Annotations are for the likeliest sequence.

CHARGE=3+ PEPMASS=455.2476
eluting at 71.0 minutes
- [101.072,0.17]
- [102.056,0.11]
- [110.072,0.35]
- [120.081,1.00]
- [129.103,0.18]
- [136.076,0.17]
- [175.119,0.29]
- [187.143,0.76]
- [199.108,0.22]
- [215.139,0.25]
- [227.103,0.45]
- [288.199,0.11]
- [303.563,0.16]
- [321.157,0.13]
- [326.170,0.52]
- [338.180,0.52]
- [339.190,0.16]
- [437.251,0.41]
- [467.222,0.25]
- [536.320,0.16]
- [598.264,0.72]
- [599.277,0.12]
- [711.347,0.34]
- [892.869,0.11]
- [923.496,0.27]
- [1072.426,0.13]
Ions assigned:
| m/z | ion |
|---|---|
| 187.143 | a2 |
| 598.264 | y4 |
| 338.180 | y2 |
| 326.170 | internal PEV |
| 227.103 | internal PE |
| 711.347 | y5 |
| 175.119 | y1 |
| 923.496 | y7 |
| 467.222 | y3 |
| 215.139 | b2 |
| 199.108 | internal PE-CO |
| 136.076 | Y immonium |
| 321.157 | y2-NH3 |
| 102.056 | E immonium |
Call: TLPEVLIMEYR (0.99)
Calculated monoisotopic mass: 1362.7217 Da
Matched intensity: 62%
Cleavages seen: 7 of 10
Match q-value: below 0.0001
Protein: 3-hydroxyisobutyryl-CoA hydrolase, mitochondrial (HIBCH, Q2HJ73)
Residues whose order the peaks leave open: T1-L2, P3-E4, V5-L6

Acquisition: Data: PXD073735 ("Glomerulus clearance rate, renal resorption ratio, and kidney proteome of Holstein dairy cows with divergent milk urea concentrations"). In terms of species, the sample is from Bos taurus. Conditions of this sample: strain: German Holstein; material: kidney cortex and medulla; medium: total mixed ration, 15% crude protein. The protease here was trypsin. These spectra were measured on Q Exactive HF.